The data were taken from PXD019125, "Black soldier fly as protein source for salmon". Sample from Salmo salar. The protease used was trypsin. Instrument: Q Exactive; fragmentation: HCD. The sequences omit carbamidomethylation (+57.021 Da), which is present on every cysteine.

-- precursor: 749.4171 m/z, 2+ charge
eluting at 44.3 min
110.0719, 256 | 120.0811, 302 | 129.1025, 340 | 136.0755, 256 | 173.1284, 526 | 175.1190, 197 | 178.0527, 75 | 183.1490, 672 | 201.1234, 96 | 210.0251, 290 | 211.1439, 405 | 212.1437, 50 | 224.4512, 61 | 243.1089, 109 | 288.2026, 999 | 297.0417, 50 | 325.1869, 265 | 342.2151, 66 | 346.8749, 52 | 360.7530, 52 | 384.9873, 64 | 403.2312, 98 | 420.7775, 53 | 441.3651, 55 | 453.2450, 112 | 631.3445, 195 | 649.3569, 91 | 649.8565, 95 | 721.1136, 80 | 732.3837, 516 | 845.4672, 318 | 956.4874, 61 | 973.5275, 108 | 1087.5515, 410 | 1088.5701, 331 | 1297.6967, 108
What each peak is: {"175.1190": "y1", "288.2026": "y2", "403.2312": "y3", "631.3445": "y5", "732.3837": "y6", "845.4672": "y7", "973.5275": "y8", "1297.6967": "y11", "649.3569": "y11++", "201.1234": "b2", "956.4874": "y8-NH3", "173.1284": "a2", "183.1490": "IP-CO internal", "211.1439": "IP internal", "243.1089": "NQ internal", "325.1869": "PLN internal", "453.2450": "PLNQ internal", "649.8565": "y11++ M+1"}
ID: SIPLNQLTVEDLR
Reliability: secure, 99%
Modifications: none; Elemental formula: C65H112N18O22; Monoisotopic mass: 1496.8199 Da; From protein: Argininosuccinate lyase (asl, A0A1S3RHA0); Taxon: Salmo salar; Neutral mass: 1496.820 Da; Order taken from the database: S1-I2, P3-N5, V9-E10